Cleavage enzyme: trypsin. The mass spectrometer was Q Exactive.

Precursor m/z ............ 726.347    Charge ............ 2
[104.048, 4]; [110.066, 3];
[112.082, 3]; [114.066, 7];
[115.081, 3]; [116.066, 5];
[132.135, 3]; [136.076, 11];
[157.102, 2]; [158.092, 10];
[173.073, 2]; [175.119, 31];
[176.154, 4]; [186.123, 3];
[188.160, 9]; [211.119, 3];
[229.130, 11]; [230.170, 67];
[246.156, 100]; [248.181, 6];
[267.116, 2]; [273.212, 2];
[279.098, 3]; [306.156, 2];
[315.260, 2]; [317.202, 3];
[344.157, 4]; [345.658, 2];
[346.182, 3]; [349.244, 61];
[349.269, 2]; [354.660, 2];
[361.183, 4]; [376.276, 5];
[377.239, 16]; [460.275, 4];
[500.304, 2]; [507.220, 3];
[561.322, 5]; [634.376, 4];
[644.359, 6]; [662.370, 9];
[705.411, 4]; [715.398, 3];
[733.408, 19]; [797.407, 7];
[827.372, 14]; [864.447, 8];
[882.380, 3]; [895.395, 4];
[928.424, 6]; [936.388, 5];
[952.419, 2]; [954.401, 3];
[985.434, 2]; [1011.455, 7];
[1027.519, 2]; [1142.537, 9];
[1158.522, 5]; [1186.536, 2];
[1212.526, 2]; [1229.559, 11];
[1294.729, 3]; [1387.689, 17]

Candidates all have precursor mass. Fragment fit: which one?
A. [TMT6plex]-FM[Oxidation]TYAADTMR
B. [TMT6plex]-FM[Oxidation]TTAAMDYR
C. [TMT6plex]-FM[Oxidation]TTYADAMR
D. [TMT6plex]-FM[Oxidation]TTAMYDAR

Answer: D
Matched b and y ions: 5 for A, 5 for B, 5 for C and 7 for D.

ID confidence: 99%
Matched peaks:
ion	m/z
y2	246.156
whole tag	230.170
a1	349.244
y1	175.119
b5-CH4SO	733.408
b1	377.239
y7	827.372
immonium Y	136.076
y2-NH3	229.130
y1-NH3	158.092
b4-CH4SO	662.370
b8-CH4SO	1142.537
b6-CH4SO	864.447
y9-CH4SO	1011.455
b5	797.407
y8	928.424
b3-CH4SO	561.322
b2-CH4SO	460.275
y3	361.183
y3-NH3	344.157
y4-NH3	507.220
YD internal	279.098
y6-H2O++	354.660
b7-CH4SO	1027.519